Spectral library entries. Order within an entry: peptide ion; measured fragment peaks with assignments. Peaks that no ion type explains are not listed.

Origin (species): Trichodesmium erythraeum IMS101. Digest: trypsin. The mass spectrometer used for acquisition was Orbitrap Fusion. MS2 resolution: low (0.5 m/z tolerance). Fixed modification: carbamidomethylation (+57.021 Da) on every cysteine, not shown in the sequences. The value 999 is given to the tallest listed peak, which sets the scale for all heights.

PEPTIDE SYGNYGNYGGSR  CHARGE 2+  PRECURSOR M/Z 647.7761
```text
136.0:277 "imm Y"
175.0:120 "y1"
223.1:999 "a2"
308.1:114 "b3"
376.2:243 "y4"
539.3:524 "y5"
540.2:125 "y5+i"
585.2:235 "b5"
873.4:125 "y8"
1044.4:182 "y10"
```
Conf.: high, 99%

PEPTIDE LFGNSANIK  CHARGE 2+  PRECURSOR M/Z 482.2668
```text
233.1:491 "a2"
261.1:93 "b2"
343.1:139 "y7-H2O²⁺"
432.0:33 "b4"
445.1:53 "y4"
474.2:418 "prec-NH3²⁺"
572.3:33 "b6-H2O"
685.3:38 "y7-H2O"
686.3:114 "b7-H2O or y7-NH3"
703.3:999 "y7"
833.3:84 "y8-NH3"
834.3:48 "y8-NH3+i"
850.3:331 "y8"
851.3:178 "y8+i"
```
Conf.: high, 98%